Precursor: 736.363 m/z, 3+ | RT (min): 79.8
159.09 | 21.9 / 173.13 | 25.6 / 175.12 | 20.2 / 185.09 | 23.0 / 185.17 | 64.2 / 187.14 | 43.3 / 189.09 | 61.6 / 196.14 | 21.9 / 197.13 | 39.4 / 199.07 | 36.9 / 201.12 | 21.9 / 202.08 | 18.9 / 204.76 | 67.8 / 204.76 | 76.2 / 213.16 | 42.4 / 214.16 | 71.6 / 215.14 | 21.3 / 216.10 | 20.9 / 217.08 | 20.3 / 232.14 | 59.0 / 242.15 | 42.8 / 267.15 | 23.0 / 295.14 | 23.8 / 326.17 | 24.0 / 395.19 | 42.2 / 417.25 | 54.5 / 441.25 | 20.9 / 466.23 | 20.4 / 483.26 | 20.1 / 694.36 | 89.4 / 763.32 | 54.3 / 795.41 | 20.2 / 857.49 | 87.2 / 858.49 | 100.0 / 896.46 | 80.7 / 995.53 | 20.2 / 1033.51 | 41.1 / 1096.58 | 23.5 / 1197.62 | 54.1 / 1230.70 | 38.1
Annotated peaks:
m/z 175.12: y(1)
m/z 232.14: y(2)
m/z 694.36: y(6)
m/z 795.41: y(7)
m/z 896.46: y(8)
m/z 995.53: y(9)
m/z 1096.58: y(10)
m/z 1197.62: y(11)
m/z 217.08: b(2)
m/z 199.07: b(2)-H2O
m/z 189.09: a(2)
Best match: DTNGSQFFITTVTTPHLDGR - 90%
Chemical formula: C96H147N27O33 | Monoisotopic mass: 2206.0655 Da | Matched intensity: 29% | Cleavages seen: 9 of 19 | Precursor neutral mass: 2206.067 Da | Residues the ladder does not order: D1-T2, N3-I9, P15-D18

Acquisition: Proteins were cut into peptides with trypsin. Measured on Q Exactive.